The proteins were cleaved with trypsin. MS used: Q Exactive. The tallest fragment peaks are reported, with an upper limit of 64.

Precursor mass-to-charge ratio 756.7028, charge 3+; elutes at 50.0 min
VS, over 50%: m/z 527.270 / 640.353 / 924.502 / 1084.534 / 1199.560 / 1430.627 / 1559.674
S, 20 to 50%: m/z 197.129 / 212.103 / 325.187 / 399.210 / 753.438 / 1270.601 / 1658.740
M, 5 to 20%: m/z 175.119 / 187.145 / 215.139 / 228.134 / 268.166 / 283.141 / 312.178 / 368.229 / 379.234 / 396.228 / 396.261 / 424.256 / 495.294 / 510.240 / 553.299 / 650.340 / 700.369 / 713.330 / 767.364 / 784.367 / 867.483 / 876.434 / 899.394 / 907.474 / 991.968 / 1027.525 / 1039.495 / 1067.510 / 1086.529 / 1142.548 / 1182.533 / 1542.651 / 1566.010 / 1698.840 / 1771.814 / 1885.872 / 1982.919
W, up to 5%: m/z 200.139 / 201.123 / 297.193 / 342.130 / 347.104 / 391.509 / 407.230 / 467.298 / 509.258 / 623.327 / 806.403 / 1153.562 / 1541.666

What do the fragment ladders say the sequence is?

The neutral mass calculated from the precursor m/z 756.7028 and charge 3+ is 2267.087 Da.

y series, read from the C-terminus, starting from water plus a proton (19.018):
y1 175.119: +156.101 = R
y2 312.178: +137.059 = H
y3 399.210: +87.032 = S
y4 527.270: +128.060 = Q
y5 640.353: +113.083 = L/I
y6 753.438: +113.085 = L/I
y7 867.483: +114.045 = N
y8 924.502: +57.019 = G
y9 1084.534: +160.032 = C(+57.02)
y10 1199.560: +115.026 = a mass that would fit D
y11 1270.601: +71.041 = A
y12 1430.627: +160.026 = C(+57.02)
y13 1559.674: +129.047 = E
y14 1658.740: +99.066 = V
y15 1771.814: +113.074 = L/I
y16 1885.872: +114.058 = N
y17 1982.919: +97.047 = P
Whole peptide (MH+) minus the last y ion: 285.17 = a gap (residues unknown)

Result: [gap 285.17]PNLVEC(cam)A[gap 115.026]C(cam)GNLLQSHR, incomplete where a mass is shown. Read L as L or I.

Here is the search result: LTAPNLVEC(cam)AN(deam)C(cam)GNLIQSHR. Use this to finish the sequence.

285.17 Da is LTA, whose residues add up to 285.169.
115.026 Da is N(deam), whose residues add up to 115.027.
Peptide mass: 2267.079 Da (calculated).

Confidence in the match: 99%
Assignments: 175.119 = y_1, 187.145 = a_2, 197.129 = b_2-H2O, 200.139 = int(NL-CO), 212.103 = int(PN), 215.139 = b_2, 228.134 = int(NL), 268.166 = b_3-H2O, 283.141 = int(APN), 312.178 = y_2, 325.187 = int(PNL), 347.104 = int(C(cam)AN(deam)), 396.228 = int(APNL), 399.210 = y_3, 424.256 = int(PNLV), 509.258 = y_4-H2O, 510.240 = y_4-NH3, 527.270 = y_4, 553.299 = int(PNLVE), 623.327 = y_5-NH3, 640.353 = y_5, 713.330 = int(PNLVEC(cam)), 753.438 = y_6, 867.483 = y_7, 907.474 = y_8-NH3, 924.502 = y_8, 991.968 = y_17^2+, 1067.510 = y_9-NH3, 1084.534 = y_9, 1182.533 = y_10-NH3, 1199.560 = y_10, 1270.601 = y_11, 1430.627 = y_12, 1541.666 = y_13-H2O, 1542.651 = y_13-NH3, 1559.674 = y_13, 1658.740 = y_14, 1771.814 = y_15, 1885.872 = y_16, 1982.919 = y_17